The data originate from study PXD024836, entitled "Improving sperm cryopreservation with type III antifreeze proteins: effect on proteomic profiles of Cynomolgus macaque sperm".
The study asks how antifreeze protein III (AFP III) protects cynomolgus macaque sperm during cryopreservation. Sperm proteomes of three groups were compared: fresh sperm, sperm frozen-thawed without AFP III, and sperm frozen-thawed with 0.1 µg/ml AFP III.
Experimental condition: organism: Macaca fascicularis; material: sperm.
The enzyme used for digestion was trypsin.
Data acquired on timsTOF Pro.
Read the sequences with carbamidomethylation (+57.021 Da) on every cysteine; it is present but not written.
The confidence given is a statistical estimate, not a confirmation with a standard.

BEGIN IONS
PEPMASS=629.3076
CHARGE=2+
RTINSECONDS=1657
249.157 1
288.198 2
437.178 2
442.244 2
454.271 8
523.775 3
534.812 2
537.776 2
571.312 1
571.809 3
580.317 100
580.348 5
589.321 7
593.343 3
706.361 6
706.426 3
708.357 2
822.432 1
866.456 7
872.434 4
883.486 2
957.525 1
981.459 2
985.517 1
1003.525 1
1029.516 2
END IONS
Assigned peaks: {"parent-98^2": 580.317, "y4-98": 454.271, "b5": 706.361, "b7-98": 872.434, "y8-98^2": 523.775, "y7-98": 883.486, "y7": 981.459, "b3": 437.178, "y2": 288.198, "y5": 708.357, "y7-98^2": 442.244, "a2": 249.157, "b8-98": 985.517}
Sequence: LYCLRPS(ph)LR - confident, 98%
Elemental formula: C52H89N16O16PS; Monoisotopic mass: 1256.6101 Da; Precursor mass error: -7.5 ppm; Matched intensity: 78%; Bonds covered: 5 of 8; Order not shown by the fragments: L1-Y2, P6-S7, L8-R9